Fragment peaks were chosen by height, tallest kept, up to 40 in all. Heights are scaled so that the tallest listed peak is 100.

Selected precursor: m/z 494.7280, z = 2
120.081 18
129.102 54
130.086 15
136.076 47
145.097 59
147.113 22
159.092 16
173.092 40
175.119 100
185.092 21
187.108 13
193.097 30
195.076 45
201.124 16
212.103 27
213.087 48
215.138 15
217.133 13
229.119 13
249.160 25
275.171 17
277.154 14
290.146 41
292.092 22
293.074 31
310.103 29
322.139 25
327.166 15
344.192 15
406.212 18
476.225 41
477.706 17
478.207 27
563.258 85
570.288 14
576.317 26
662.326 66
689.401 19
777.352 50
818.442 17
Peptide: NPDVSWDR (99%)
Chemical formula: C42H61N13O15; Precursor error: +0.4 ppm; Share of listed intensity explained: 48%; Backbone bonds with an ion: 6 of 7; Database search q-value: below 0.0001; Organism: Mus musculus; Neutral mass: 987.441 Da; Order not fixed by the main ion series: N1-P2
Assignments:
120.081 18 n/a
129.102 54 n/a
130.086 15 n/a
136.076 47 n/a
145.097 59 n/a
147.113 22 n/a
159.092 16 immonium W
173.092 40 n/a
175.119 100 y1
185.092 21 internal PD-CO
187.108 13 internal VS
193.097 30 n/a
195.076 45 b2-NH3
201.124 16 n/a
212.103 27 b2
213.087 48 internal PD
215.138 15 n/a
217.133 13 n/a
229.119 13 n/a
249.160 25 n/a
275.171 17 n/a
277.154 14 n/a
290.146 41 y2
292.092 22 n/a
293.074 31 n/a
310.103 29 b3-NH3
322.139 25 n/a
327.166 15 n/a
344.192 15 n/a
406.212 18 n/a
476.225 41 y3
477.706 17 n/a
478.207 27 n/a
563.258 85 y4
570.288 14 n/a
576.317 26 n/a
662.326 66 y5
689.401 19 n/a
777.352 50 y6
818.442 17 n/a

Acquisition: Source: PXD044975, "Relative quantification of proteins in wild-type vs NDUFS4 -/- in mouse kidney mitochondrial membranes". The biological material was derived from Mus musculus. Sample conditions: material: kidney mitochondrial membranes; genotype: Ndufs4 knockout (-/-); health: Leigh syndrome model; time: age 4-5 weeks. The protein sample was treated with trypsin for digestion. Spectra were acquired by HCD fragmentation; the instrument was Q Exactive HF.